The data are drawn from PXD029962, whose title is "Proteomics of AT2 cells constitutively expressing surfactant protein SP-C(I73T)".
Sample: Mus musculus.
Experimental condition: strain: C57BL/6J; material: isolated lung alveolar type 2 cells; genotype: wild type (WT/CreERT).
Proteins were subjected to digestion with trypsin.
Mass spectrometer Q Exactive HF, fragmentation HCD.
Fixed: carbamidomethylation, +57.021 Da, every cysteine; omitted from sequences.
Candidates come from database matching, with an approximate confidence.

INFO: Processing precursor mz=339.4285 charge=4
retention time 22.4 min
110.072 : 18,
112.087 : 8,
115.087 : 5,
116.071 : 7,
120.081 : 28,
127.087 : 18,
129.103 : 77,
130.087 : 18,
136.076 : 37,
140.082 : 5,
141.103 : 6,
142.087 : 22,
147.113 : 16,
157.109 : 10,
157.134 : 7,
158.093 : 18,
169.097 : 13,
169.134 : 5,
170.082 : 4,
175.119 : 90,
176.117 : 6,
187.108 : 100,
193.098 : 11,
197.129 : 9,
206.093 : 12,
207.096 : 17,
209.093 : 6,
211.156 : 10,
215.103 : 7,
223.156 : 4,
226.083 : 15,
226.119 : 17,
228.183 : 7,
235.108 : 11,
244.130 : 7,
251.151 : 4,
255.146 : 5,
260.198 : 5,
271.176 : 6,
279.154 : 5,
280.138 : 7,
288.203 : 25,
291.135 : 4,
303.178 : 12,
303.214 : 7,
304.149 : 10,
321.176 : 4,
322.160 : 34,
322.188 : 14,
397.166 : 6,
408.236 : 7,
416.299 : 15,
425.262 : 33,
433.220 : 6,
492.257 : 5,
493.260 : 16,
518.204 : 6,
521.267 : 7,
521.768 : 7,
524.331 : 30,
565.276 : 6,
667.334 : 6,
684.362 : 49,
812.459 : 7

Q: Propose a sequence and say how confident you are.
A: VDVGGDKCVHLR
Conf.: 0.99

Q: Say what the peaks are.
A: Imm-H = 110.072; Imm-R-NH3 = 112.087; y1-H2O = 157.109; y1-NH3 = 158.093; y1 = 175.119; a2 = 187.108; b2 = 215.103; internal HL-CO = 223.156; internal DK = 244.130; internal HL = 251.151; y2-NH3 = 271.176; y2 = 288.203; internal CVH = 397.166; y3-NH3 = 408.236; y3 = 425.262; y9++ = 521.267; y9++ isotope = 521.768; y4 = 524.331; y5-NH3 = 667.334; y5 = 684.362; y6 = 812.459